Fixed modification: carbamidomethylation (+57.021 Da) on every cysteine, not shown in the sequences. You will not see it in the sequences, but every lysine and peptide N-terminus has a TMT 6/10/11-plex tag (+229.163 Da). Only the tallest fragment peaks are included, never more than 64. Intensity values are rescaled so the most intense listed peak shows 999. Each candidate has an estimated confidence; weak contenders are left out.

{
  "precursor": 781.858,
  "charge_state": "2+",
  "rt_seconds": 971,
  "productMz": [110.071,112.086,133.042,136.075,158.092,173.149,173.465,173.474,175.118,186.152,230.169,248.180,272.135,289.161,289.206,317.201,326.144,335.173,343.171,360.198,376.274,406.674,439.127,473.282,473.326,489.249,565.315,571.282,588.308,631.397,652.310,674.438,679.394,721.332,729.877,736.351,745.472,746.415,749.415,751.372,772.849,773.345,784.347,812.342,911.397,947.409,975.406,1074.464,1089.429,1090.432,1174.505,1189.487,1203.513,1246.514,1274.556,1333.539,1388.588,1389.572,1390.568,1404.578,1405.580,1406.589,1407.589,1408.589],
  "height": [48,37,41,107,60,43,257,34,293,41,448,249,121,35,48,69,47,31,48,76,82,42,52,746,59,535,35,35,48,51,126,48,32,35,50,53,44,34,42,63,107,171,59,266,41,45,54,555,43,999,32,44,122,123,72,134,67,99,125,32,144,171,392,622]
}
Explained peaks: 1090.43 -> b7; 473.28 -> y4; 1074.46 -> y8; 489.25 -> b3; 230.17 -> whole tag; 175.12 -> y1; 812.34 -> b5; 773.35 -> parent-NH3 2+; 652.31 -> b4; 1246.51 -> y10; 1203.51 -> b8; 272.14 -> y2-NH3; 772.85 -> parent-H2O 2+; 136.08 -> imm Y; 360.20 -> y3; 1274.56 -> b9; 317.20 -> b1; 1388.59 -> b10; 751.37 -> y6; 158.09 -> y1-NH3; 784.35 -> a5; 975.41 -> b6; 439.13 -> internal DYC; 588.31 -> y5; 343.17 -> y3-NH3; 289.21 -> a1; 947.41 -> a6; 1189.49 -> y9; 133.04 -> imm C(cam); 911.40 -> y7; 112.09 -> imm R-NH3; 289.16 -> y2; 571.28 -> y5-NH3
Proposed peptide: SGDYCYDIANR 99%
Modifications: only the fixed ones; Formula: C63[13C]4H100N17[15N]O23S; Explained intensity: 64%; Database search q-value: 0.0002; Observed mass: 1561.701 Da; Order not shown by the fragments: none

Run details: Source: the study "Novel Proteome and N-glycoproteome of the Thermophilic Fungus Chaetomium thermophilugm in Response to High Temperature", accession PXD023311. Material from Thermochaetoides thermophila was analysed. The peptides come from proteins digested with trypsin. Acquisition details: instrument Q Exactive Plus, fragmentation HCD.